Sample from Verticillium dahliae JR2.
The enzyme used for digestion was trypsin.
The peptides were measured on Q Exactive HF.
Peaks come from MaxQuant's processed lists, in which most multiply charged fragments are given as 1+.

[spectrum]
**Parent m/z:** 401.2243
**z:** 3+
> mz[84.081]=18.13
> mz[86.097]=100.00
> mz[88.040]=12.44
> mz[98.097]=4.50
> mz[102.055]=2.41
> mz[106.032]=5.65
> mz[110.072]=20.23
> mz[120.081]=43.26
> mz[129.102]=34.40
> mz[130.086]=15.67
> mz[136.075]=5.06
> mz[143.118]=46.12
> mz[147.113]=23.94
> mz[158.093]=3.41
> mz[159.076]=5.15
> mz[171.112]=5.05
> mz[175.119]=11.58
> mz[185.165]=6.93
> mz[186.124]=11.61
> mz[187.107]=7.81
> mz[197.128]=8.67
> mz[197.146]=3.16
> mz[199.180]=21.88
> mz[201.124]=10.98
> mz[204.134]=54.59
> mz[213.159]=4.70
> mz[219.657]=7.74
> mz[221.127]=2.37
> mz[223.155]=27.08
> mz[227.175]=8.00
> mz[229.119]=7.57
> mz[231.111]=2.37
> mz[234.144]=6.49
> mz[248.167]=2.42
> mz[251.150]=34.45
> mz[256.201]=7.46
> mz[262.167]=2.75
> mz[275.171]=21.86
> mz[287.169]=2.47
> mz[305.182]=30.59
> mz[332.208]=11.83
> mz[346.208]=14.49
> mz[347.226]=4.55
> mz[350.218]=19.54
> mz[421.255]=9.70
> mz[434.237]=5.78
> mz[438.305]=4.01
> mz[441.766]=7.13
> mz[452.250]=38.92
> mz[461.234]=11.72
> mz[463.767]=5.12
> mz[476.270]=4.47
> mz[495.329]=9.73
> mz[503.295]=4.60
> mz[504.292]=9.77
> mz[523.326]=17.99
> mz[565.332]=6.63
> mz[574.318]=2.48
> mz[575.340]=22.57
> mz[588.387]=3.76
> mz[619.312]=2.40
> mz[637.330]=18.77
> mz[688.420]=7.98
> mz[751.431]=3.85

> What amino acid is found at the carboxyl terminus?
Lysine, symbol K.

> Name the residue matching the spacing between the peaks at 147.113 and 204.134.
The residue matching the gap of 57.021 is glycine (G), residue mass 57.021.

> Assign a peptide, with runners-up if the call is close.
1) HIVATDIFTGK, confident

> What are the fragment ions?
86.097 is imm. L/I, 204.134 is y2, 143.118 is int(VA-CO), 120.081 is imm. F, 452.250 is y4, 251.150 is b2, 129.102 is y1-H2O, 305.182 is y3, 223.155 is a2, 147.113 is y1, 110.072 is imm. H, 350.218 is b3, 637.330 is b6, 84.081 is imm. K-NH3, 130.086 is y1-NH3, 88.040 is imm. D, 332.208 is b3-H2O, 186.124 is y2-H2O, 201.124 is int(DI-CO), 504.292 is b5-H2O, 421.255 is b4, 187.107 is y2-NH3, 229.119 is int(DI), 185.165 is int(IV-CO), 565.332 is y5, 434.237 is y4-H2O, 159.076 is int(TG), 171.112 is int(VA), 213.159 is int(IV), 287.169 is y3-H2O